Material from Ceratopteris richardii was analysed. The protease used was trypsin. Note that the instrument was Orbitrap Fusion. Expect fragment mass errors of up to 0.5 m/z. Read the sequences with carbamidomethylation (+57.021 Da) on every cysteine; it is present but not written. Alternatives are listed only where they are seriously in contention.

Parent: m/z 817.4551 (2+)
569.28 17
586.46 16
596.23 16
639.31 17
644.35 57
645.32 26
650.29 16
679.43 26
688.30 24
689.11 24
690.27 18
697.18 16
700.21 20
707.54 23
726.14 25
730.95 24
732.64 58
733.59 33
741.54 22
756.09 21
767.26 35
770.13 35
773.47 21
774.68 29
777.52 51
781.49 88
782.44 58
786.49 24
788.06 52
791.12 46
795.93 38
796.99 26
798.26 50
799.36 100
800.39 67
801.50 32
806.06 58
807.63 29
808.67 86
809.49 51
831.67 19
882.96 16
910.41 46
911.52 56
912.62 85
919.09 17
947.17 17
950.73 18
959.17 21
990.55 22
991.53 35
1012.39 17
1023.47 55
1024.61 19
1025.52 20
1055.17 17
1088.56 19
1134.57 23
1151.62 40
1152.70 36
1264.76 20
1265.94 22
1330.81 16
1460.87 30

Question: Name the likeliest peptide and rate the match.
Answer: AVAQLQLEHGLAVER, 0.99

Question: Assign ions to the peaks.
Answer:
569.28,y5-H2O+
644.35,y6+
645.32,y6+ M+1
697.18,y12++
732.64,y13++
781.49,y7+
782.44,y7+ M+1
808.67,precursor-H2O++
910.41,y8+
990.55,b9+
1023.47,y9+
1024.61,y9+ M+1
1134.57,y10-NH3+
1151.62,y10+
1152.70,y10+ M+1
1264.76,y11+
1330.81,b13+

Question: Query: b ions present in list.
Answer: b9 and b13.

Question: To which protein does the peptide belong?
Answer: 3,4-dihydroxy-2-butanone kinase (KP509_04G100300, A0A8T2UVN3), residues 285 to 299.

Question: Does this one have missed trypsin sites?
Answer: No missed cleavages.